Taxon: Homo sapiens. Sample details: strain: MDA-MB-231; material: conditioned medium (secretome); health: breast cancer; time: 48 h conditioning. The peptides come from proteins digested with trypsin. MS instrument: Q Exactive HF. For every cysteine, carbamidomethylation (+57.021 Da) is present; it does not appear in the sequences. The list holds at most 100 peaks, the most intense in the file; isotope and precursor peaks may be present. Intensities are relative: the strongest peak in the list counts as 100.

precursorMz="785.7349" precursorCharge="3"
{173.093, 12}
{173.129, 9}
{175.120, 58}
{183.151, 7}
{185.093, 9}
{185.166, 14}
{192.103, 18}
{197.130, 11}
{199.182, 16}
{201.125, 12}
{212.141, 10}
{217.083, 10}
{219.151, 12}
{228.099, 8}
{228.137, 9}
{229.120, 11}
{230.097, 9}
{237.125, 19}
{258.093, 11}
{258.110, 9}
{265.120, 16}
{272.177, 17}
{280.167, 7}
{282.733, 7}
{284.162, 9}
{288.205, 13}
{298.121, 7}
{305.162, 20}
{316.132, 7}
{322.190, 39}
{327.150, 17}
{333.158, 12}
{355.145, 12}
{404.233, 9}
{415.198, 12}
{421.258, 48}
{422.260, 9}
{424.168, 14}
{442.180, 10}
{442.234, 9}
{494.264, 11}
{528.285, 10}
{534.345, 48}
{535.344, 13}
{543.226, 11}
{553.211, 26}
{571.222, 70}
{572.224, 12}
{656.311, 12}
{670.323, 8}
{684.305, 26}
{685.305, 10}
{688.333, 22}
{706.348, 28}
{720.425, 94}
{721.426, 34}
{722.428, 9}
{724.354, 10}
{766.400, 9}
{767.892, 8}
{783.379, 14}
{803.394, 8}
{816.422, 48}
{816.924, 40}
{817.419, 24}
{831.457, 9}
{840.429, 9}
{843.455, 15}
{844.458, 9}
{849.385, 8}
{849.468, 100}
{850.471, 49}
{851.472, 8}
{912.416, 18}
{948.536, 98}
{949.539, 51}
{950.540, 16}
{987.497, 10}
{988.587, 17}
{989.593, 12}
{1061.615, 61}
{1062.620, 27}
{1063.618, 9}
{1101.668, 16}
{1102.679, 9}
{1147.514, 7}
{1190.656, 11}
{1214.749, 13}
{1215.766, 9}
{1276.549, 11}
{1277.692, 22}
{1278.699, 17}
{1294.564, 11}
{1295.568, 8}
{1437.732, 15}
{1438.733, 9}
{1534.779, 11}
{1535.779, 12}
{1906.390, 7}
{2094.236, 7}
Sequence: YTGSLTTPPCSEIVEWIVFR
Assignment confidence: 0.99
Molecular formula: C108H163N25O32S | Intensity explained: 73% | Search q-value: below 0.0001 | Protein match: Receptor-type tyrosine-protein phosphatase gamma (PTPRG, P23470) | Protein's organism: Homo sapiens
Peak identities: 175.120 y1 +R, 322.190 y2 +F, 421.258 y3 +V, 534.345 y4 +I, 720.425 y5 +W, 849.468 y6 +E, 948.536 y7 +V, 1061.615 y8 +I, 1190.656 y9 +E, 1277.692 y10 +S, 1437.732 y11 +C, 1534.779 y12 +P, 767.892 y12^2+, 816.422 y13^2+ +P, 265.120 b2 +YT, 724.354 b7, 1294.564 b12, 305.162 y2-NH3, 404.233 y3-NH3, 831.457 y6-H2O, 706.348 b7-H2O, 803.394 b8-H2O, 1147.514 b11-H2O, 1276.549 b12-H2O, 237.125 a2, 173.129 int SL-CO, 201.125 int SL, 217.083 int SE, 229.120 int VE, 230.097 int PC-CO, 258.093 int PC, 298.121 int EW-H2O, 316.132 int EW, 355.145 int PPC, 415.198 int VEW, 442.180 int PPCS, 528.285 int IVEW, 571.222 int PPCSE, 684.305 int PPCSEI, 422.260 y3 M+1, 535.344 y4 M+1, 572.224 int PPCSE M+1, 685.305 int PPCSEI M+1, 721.426 y5 M+1, 722.428 y5 M+2, 816.924 y13^2+ M+1, 817.419 y13^2+ M+2, 850.471 y6 M+1, 851.472 y6 M+2, 949.539 y7 M+1, 950.540 y7 M+2, 1062.620 y8 M+1, 1063.618 y8 M+2, 1278.699 y10 M+1, 1295.568 b12 M+1, 1438.733 y11 M+1, 1535.779 y12 M+1